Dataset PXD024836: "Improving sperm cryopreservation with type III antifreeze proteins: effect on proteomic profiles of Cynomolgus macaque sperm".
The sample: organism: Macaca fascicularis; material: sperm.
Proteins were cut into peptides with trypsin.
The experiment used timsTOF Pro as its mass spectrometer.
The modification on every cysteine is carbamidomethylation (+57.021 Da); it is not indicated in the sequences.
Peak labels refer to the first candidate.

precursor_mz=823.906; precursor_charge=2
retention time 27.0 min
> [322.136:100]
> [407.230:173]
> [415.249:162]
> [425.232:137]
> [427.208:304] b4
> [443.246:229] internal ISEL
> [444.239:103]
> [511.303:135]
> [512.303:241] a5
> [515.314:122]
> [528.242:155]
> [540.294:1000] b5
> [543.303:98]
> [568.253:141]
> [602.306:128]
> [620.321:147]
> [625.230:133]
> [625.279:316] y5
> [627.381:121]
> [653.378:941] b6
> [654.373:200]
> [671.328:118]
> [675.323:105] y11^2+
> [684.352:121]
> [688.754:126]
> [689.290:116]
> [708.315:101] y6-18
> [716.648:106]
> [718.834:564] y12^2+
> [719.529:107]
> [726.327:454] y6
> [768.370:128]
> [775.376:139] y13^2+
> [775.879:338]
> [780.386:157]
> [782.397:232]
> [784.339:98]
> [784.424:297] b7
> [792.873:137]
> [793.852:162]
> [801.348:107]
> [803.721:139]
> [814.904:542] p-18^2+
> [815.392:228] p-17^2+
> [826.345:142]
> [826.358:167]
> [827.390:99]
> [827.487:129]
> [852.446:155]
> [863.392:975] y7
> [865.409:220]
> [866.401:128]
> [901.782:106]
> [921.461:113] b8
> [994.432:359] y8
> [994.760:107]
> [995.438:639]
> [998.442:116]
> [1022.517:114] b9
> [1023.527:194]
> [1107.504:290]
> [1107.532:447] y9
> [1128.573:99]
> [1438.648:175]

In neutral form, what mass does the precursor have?
M = (m/z − 1.00728) × 2 = 1645.797 Da.

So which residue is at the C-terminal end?
Arginine, R.

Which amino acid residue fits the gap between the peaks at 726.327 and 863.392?
Gap: 137.065 | Match: histidine (H) | Residue mass: 137.059

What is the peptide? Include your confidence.
PISELLMHTGETYR
Certainty: firm

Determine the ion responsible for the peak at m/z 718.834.
The ion observed at m/z 718.834 is y12^2+. It represents the last 12 residues (SELLMHTGETYR), charge 2+.